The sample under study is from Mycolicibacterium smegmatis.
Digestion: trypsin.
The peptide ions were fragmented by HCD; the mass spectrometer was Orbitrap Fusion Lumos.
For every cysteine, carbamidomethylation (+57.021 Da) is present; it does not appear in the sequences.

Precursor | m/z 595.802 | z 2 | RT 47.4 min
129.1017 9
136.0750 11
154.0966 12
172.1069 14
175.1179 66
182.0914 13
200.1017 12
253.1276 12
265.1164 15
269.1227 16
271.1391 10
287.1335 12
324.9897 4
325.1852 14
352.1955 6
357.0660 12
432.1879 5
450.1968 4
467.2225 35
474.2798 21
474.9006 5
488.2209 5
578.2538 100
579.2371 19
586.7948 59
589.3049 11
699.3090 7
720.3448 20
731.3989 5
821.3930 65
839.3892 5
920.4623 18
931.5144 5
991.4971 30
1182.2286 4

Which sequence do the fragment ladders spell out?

The precursor at m/z 595.802, charge 2+, has a neutral mass of 1189.589 Da.

From a start of water plus a proton (19.018), the y ions read from the C-terminal end:
y1 175.1179: +156.1001 = R
y3 474.2798: +299.1619 = a gap that fits L/I + W (order open)
y4 589.3049: +115.0251 = D
y5 720.3448: +131.0399 = M
y6 821.3930: +101.0482 = T
y7 920.4623: +99.0693 = V
y8 991.4971: +71.0348 = A
Final y -> MH+: 199.10 = a gap that fits A + Q (order open)

Reading the b ions from the N-terminus, with a proton (1.007) as the start:
b2 200.1017: +199.0944 = a gap that fits A + Q (order open)
b3 271.1391: +71.0374 = A

Result: {199.0944}AVTMD{299.1619}R, incomplete where a mass is shown.

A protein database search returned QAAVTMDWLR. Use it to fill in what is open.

199.0944 = QA (calculated 199.096)
299.1619 = WL (calculated 299.163)
The peptide's calculated mass is 1189.591 Da.

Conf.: 99%
Ions assigned:
172.1069 → a2+
175.1179 → y1+
182.0914 → b2-H2O+
200.1017 → b2+
253.1276 → b3-H2O+
271.1391 → b3+
352.1955 → b4-H2O+
474.2798 → y3+
586.7948 → parent-H2O++
589.3049 → y4+
699.3090 → b7-H2O+
720.3448 → y5+
821.3930 → y6+
920.4623 → y7+
991.4971 → y8+